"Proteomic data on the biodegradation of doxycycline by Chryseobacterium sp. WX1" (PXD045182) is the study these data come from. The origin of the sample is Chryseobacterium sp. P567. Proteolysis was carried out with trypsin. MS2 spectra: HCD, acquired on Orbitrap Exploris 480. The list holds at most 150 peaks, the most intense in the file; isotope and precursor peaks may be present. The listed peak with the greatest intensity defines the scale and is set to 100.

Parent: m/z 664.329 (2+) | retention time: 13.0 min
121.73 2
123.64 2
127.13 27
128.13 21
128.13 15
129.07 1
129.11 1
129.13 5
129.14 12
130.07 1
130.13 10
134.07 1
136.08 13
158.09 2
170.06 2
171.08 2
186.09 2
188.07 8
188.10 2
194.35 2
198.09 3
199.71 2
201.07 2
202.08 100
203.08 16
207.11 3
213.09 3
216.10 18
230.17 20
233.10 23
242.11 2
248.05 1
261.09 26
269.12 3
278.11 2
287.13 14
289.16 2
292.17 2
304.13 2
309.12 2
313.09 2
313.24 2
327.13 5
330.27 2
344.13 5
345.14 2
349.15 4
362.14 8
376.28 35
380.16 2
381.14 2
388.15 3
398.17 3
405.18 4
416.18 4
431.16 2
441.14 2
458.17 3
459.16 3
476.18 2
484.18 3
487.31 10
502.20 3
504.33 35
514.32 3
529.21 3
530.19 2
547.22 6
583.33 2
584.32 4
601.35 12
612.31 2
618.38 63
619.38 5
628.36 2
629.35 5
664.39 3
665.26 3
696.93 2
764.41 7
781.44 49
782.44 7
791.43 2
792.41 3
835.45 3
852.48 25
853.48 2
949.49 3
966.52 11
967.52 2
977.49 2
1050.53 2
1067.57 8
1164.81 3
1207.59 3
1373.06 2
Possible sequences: {"METNAYNQK(+229.16)": "secure"}
Chemical formula: C53[13C]4H91N14[15N]O19S
Share of listed intensity explained: 70%
Bond coverage: 7 of 8
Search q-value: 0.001
Measured neutral mass: 1326.643 Da
Order taken from the database: M1-E2
What each peak is: 376.28 is y(1) | 504.33 is y(2) | 618.38 is y(3) | 781.44 is y(4) | 852.48 is y(5) | 966.52 is y(6) | 1067.57 is y(7) | 261.09 is b(2) | 362.14 is b(3) | 476.18 is b(4) | 547.22 is b(5) | 487.31 is y(2)-NH3 | 601.35 is y(3)-NH3 | 764.41 is y(4)-NH3 | 835.45 is y(5)-NH3 | 949.49 is y(6)-NH3 | 1050.53 is y(7)-NH3 | 344.13 is b(3)-H2O | 458.17 is b(4)-H2O | 459.16 is b(4)-NH3 | 529.21 is b(5)-H2O | 530.19 is b(5)-NH3 | 233.10 is a(2) | 158.09 is internal-NA-CO | 186.09 is internal-NA | 188.10 is internal-TN-CO | 198.09 is internal-TN-H2O | 216.10 is internal-TN | 269.12 is internal-TNA-H2O | 278.11 is internal-YN | 287.13 is internal-TNA | 327.13 is internal-ETN-H2O | 345.14 is internal-ETN | 349.15 is internal-NAY | 416.18 is internal-ETNA | 136.08 is imm(Y) | 230.17 is cleaved tag | 127.13 is reporter ion | 128.13 is reporter ion | 128.13 is reporter ion | 129.13 is reporter ion | 129.14 is reporter ion | 130.13 is reporter ion | 619.38 is y(3) 13C | 782.44 is y(4) 13C | 853.48 is y(5) 13C | 967.52 is y(6) 13C